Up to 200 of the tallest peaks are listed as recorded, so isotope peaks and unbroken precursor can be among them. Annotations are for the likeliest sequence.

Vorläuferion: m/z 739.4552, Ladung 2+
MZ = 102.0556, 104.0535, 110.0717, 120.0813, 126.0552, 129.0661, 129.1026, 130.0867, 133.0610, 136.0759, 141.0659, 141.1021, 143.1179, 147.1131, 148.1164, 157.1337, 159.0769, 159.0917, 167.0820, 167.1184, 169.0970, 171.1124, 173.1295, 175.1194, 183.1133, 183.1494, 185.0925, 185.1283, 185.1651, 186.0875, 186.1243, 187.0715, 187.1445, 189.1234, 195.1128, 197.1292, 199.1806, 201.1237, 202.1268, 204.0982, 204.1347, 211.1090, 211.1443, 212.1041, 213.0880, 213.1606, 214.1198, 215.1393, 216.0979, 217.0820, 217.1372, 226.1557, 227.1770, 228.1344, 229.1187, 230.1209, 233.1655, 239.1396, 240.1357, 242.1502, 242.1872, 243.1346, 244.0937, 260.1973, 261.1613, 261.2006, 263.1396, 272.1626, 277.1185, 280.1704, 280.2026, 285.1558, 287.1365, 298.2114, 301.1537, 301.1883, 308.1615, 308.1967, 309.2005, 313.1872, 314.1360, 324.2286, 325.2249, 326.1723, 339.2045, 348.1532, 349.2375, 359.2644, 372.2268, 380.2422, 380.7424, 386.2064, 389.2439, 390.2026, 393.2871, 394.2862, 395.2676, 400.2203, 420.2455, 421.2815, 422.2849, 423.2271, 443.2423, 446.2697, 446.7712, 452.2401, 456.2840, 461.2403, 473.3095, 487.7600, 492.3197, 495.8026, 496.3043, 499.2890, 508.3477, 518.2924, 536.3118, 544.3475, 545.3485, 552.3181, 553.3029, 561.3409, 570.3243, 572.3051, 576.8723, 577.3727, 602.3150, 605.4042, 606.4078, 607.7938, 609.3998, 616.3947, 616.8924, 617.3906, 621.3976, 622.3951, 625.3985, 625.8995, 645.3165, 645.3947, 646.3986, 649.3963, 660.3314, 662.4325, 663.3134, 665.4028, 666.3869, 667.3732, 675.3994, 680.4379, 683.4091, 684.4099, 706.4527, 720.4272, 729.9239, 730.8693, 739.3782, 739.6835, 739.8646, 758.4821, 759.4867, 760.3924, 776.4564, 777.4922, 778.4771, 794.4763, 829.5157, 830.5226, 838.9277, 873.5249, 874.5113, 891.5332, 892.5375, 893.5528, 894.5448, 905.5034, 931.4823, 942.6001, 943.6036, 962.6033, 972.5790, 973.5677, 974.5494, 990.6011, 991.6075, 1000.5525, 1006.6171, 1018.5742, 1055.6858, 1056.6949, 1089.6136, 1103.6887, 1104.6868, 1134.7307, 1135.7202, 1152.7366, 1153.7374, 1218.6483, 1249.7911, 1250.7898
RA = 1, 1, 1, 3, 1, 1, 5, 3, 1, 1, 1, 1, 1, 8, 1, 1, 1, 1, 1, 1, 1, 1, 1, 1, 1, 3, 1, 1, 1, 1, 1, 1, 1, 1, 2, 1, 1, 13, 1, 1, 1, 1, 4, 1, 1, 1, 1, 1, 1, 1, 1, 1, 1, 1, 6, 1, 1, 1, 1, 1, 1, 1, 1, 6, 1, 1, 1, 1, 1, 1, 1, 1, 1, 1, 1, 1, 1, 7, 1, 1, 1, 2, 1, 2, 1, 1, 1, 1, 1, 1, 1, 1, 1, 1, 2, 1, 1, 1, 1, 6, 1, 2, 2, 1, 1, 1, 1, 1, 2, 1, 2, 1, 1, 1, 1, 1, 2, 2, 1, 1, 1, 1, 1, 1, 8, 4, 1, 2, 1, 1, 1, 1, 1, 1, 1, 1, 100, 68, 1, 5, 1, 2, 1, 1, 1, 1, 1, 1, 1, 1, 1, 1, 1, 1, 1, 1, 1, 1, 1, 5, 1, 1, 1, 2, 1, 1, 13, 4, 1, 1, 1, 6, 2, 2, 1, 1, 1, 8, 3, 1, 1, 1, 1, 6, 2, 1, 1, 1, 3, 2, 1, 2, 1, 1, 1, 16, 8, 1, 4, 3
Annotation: y1 at 147.1131 | y2 at 260.1973 | y3 at 359.2644 | y4 at 473.3095 | y5 at 544.3475 | y6 at 645.3947 | y7 at 758.4821 | y8 at 829.5157 | y9 at 942.6001 | y10 at 1055.6858 | y11 at 1152.7366 | y11 2+ at 576.8723 | y12 at 1249.7911 | y12 2+ at 625.3985 | b2 at 229.1187 | b3 at 326.1723 | b4 at 423.2271 | b5 at 536.3118 | b6 at 649.3963 | b7 at 720.4272 | y1-H2O at 129.1026 | y1-NH3 at 130.0867 | y2-H2O at 242.1872 | y4-NH3 at 456.2840 | y11-H2O at 1134.7307 | y11-NH3 at 1135.7202 | y12-H2O 2+ at 616.3947 | b2-H2O at 211.1090 | b3-H2O at 308.1615 | a2 at 201.1237 | a6 at 621.3976 | int(IA-CO) at 157.1337 | int(PP-CO) at 167.1184 | int(LP-CO) at 183.1494 | int(IA) at 185.1283 | int(VL-CO) at 185.1651 | int(AN) at 186.0875 | int(NV-CO) at 186.1243 | int(LT-CO) at 187.1445 | int(PP) at 195.1128 | int(LT-H2O) at 197.1292 | int(LI-CO) at 199.1806 | int(LP) at 211.1443 | int(VL) at 213.1606 | int(NV) at 214.1198 | int(LT) at 215.1393 | int(LI) at 227.1770 | int(ANV) at 285.1558 | int(TAN) at 287.1365 | int(LIA) at 298.2114 | int(LPP) at 308.1967 | int(PLI) at 324.2286 | int(TANV) at 386.2064 | int(PLIA) at 395.2676 | int(LTAN) at 400.2203 | int(LPPL) at 421.2815 | int(PPLIA) at 492.3197 | int(PLIAL) at 508.3477 | int(PPLIAL) at 605.4042 | int(PLIALT) at 609.3998 | y1 isotope at 148.1164 | a2 isotope at 202.1268 | b2 isotope at 230.1209 | y2 isotope at 261.2006 | int(LPP) isotope at 309.2005 | int(LPPL) isotope at 422.2849 | y5 isotope at 545.3485 | y11 2+ isotope at 577.3727 | int(PPLIAL) isotope at 606.4078 | y12-H2O 2+ isotope at 616.8924 | y12-H2O 2+ 2nd isotope at 617.3906 | a6 isotope at 622.3951 | y12 2+ isotope at 625.8995 | y6 isotope at 646.3986 | y7 isotope at 759.4867 | y8 isotope at 830.5226 | y9 isotope at 943.6036 | y10 isotope at 1056.6949 | y11 isotope at 1153.7374 | y12 isotope at 1250.7898
Rank 1: DLPPLIALTANVLK, 99%
Modified residues: none
Precursor mass error: +2.9 ppm
Explained intensity: 81%
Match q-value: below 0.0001
Protein's organism: Photorhabdus laumondii
Observed mass: 1476.896 Da
Stretches of unproven order: D1-L2

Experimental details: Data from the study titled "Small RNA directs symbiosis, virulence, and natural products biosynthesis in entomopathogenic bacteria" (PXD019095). Organism: Photorhabdus laumondii. Digest: trypsin. The data come from Q Exactive.